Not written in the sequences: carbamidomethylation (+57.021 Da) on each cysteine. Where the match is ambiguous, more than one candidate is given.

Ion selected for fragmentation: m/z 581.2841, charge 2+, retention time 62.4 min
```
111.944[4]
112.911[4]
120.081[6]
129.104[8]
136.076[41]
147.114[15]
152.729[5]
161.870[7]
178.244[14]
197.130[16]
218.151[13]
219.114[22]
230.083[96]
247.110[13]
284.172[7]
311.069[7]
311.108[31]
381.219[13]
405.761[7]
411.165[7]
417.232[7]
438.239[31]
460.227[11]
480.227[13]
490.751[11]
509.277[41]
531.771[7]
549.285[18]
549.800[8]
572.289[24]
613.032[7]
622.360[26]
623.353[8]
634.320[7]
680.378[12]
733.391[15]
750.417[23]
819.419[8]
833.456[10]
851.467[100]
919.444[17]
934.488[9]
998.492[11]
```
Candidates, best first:
1. YM[+15.9949]TQIAGYAK, very high, 99%
Formula: C52H80N12O16S; Calculated mass: 1160.5536 Da; Error: +0.0 ppm; Cleavages seen: 9 of 9; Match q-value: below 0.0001; Protein match: Carboxypeptidase (ctsa-2, Q94269); Position in protein: 998-1007; Protein's organism: Caenorhabditis elegans; Observed mass: 1160.554 Da; Order not shown by the fragments: none
Ions assigned: 851.467 = y8, 509.277 = y5, 136.076 = Y immonium, 438.239 = y4, 311.108 = b2, 622.360 = y6, 572.289 = precursor-H2O 2+, 750.417 = y7, 549.285 = precursor-CH4SO 2+, 147.114 = y1, 733.391 = y7-NH3, 218.151 = y2, 381.219 = y3, 247.110 = b2-CH4SO, 490.751 = y9-H2O 2+, 998.492 = y9, 833.456 = y8-H2O, 129.104 = y1-H2O, 417.232 = y8-H2O 2+

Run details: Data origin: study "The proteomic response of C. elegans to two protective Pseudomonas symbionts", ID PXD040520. The specimen is from Caenorhabditis elegans. The sample: material: whole body; genotype: wild type; treatment: Pseudomonas lurida MYb11; time: 12 h post L4 (young adult); medium: peptone-free medium plates. Proteins were proteolysed with trypsin. Note that the data were acquired on Orbitrap Fusion Lumos with HCD fragmentation.